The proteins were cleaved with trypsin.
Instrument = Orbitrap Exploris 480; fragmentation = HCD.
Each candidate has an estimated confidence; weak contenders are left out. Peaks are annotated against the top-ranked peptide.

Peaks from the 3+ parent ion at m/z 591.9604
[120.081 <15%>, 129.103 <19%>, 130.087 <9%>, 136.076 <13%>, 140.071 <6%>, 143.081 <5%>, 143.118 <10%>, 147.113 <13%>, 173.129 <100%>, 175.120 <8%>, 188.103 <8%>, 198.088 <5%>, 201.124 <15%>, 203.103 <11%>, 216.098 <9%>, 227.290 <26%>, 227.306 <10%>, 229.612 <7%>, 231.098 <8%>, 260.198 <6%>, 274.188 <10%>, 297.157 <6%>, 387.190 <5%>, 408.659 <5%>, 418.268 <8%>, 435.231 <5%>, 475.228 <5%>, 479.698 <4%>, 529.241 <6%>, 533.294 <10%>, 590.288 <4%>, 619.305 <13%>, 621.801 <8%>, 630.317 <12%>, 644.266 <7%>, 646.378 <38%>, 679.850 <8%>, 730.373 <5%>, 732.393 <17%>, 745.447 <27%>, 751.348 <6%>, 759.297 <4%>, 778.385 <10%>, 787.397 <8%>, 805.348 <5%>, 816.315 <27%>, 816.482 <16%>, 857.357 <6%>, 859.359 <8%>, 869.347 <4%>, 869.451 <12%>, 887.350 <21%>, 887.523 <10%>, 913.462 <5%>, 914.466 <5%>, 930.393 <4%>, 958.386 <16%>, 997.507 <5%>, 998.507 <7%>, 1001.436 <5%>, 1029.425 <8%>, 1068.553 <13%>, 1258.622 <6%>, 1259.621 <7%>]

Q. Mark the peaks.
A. 147.113 is y1; 260.198 is y2; 418.268 is y4; 533.294 is y5; 646.378 is y6; 745.447 is y7; 816.482 is y8; 887.523 is y9; 529.241 is b5; 644.266 is b6; 759.297 is b7; 816.315 is b8; 408.659 is b8++; 887.350 is b9; 958.386 is b10; 479.698 is b10++; 1029.425 is b11; 129.103 is y1-H2O; 130.087 is y1-NH3; 201.124 is y4-NH3++; 869.347 is b9-H2O; 859.359 is a9; 930.393 is a10; 1001.436 is a11; 387.190 is internal-LDSA

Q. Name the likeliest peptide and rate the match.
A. ERAGDN[+0.9840]DGAAAVLDSAIK [confident, 98%]

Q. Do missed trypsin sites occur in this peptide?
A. It contains 1, located after R2.